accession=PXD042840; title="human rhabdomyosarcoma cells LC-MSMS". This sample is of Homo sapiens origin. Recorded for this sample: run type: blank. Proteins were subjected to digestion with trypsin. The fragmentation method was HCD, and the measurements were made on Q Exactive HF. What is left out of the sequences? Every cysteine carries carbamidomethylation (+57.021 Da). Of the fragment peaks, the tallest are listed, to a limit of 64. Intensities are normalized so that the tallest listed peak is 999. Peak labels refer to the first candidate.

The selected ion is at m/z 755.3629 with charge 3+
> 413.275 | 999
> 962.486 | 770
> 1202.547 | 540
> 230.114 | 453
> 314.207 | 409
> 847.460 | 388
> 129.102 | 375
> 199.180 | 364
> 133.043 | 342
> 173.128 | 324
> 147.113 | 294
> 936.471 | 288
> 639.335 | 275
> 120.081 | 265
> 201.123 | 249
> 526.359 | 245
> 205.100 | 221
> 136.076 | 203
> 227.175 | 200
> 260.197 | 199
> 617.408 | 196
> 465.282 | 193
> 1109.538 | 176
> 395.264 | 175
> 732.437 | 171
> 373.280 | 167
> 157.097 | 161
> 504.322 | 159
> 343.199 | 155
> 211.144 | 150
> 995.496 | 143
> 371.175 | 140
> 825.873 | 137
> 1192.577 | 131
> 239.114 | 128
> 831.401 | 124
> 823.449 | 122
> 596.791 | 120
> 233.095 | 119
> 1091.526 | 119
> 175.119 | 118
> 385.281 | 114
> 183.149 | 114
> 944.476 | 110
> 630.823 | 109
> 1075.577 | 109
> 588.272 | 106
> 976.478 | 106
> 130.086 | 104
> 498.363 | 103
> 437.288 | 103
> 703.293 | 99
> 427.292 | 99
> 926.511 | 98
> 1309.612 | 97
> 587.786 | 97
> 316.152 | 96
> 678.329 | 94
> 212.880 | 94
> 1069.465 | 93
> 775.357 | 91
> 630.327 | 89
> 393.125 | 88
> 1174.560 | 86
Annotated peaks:
imm F 120.08
imm C(cam) 133.04
imm Y 136.08
y1 175.12
a2 205.10
b2 233.10
b3 393.13
y14^2 831.40
y16^2 936.47
y10 1202.55
Peptide: TMCPLLSMKPGEYSYFSPR
How sure: probable, 90%
Modified residues: only the fixed ones
Monoisotopic mass: 2263.0476 Da
Matched intensity: 18%
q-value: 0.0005
Organism: Homo sapiens
Precursor neutral mass: 2263.067 Da
Residues the ladder does not order: T1-M2, P4-L5, L6-K9, P10-P18